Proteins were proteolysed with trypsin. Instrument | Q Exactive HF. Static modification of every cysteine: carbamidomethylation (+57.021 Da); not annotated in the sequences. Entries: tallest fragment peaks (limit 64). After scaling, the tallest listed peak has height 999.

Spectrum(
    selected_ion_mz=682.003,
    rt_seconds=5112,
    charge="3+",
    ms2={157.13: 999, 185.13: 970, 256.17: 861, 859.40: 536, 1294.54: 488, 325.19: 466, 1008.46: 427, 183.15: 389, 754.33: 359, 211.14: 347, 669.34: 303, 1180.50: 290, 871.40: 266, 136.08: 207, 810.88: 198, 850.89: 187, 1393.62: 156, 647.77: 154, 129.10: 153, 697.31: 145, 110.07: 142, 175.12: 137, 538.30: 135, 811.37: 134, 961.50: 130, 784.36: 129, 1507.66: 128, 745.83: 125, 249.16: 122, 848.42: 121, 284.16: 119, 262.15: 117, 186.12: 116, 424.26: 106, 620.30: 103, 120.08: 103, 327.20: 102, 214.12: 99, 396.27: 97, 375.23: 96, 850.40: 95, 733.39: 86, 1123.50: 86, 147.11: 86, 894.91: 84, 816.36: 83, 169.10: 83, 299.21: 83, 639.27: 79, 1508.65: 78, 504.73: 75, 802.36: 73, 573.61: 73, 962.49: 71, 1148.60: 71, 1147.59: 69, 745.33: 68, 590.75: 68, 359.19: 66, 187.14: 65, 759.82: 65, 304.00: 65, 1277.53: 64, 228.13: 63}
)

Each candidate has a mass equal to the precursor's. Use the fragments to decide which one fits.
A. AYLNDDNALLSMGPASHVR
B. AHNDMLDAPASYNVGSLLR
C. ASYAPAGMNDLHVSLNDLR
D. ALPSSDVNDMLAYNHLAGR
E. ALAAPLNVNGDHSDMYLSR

The answer is E, ALAAPLNVNGDHSDMYLSR. Matches among the b and y ions: 1 for A, 2 for B, 1 for C, 3 for D and 24 for E.

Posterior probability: 99%
Peak annotations: imm(H) at 110.07; imm(Y) at 136.08; a2 at 157.13; AP internal at 169.10; y1 at 175.12; PL-CO internal at 183.15; b2 at 185.13; NV-CO internal at 186.12; PL internal at 211.14; NV internal at 214.12; LN internal at 228.13; b3 at 256.17; y2 at 262.15; a4 at 299.21; PLN internal at 325.19; b4 at 327.20; y3 at 375.23; b5 at 424.26; y8++ at 504.73; y4 at 538.30; y10++ at 590.75; y11-NH3++ at 639.27; y11++ at 647.77; y5 at 669.34; y12++ at 697.31; y13-NH3++ at 745.83; y13++ at 754.33; y6 at 784.36; y14-NH3++ at 802.36; y14++ at 810.88; y15-H2O++ at 850.40; y15-NH3++ at 850.89; y15++ at 859.40; y7 at 871.40; y16++ at 894.91; y8 at 1008.46; y10 at 1180.50; y11-NH3 at 1277.53; y11 at 1294.54; y12 at 1393.62; y13 at 1507.66